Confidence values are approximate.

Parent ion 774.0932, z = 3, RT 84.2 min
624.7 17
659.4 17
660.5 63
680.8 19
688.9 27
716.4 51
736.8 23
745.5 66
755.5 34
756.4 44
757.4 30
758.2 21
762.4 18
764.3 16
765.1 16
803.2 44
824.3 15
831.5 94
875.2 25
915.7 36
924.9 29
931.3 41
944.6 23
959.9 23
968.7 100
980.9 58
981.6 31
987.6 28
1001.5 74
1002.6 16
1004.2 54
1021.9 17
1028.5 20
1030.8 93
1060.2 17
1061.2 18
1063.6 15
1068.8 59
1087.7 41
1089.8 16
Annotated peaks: 624.7 = b12++; 659.4 = y6+; 660.5 = b13++; 688.9 = b14++; 716.4 = y7+; 745.5 = b15++; 803.2 = b16++; 831.5 = y8+; 875.2 = b18++; 924.9 = b19++; 944.6 = y9+; 968.7 = y19++; 980.9 = b20++; 1001.5 = y10+; 1002.6 = y10+ M+1; 1004.2 = y20++; 1030.8 = b21++; 1063.6 = b10+; 1068.8 = y21++; 1087.7 = b22++
Matches:
  ALEAPLFHIAANAGLDGSVIVNK [99%]
Modified residues: none
Formula: C105H170N28O31
Error: -0.4 ppm
Intensity explained: 67%
Backbone bonds with an ion: 15 of 22
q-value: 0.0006
From protein: Chaperonin GroEL (groEL, A0A1M5YVS5)
Position in protein: 445-467
Taxon: Butyrivibrio fibrisolvens
Order taken from the database: A1-L2, P5-A10, A11-N12

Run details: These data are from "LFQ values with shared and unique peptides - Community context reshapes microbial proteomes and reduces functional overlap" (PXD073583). Synthetic consortia of gut-derived bacteria were grown as single cultures, pairwise cultures and four-member communities in YCFA medium with wheat straw fiber or fructose as the carbon source. Proteomes of cell pellets and supernatants were profiled to test how community partners, versus carbon source, shape each species' protein abundance and functional overlap. Sample details: medium: YCFA medium. Protease for the digest: trypsin. Method used for fragmentation: CID. Low-resolution MS/MS; allow 0.5 m/z on fragment masses.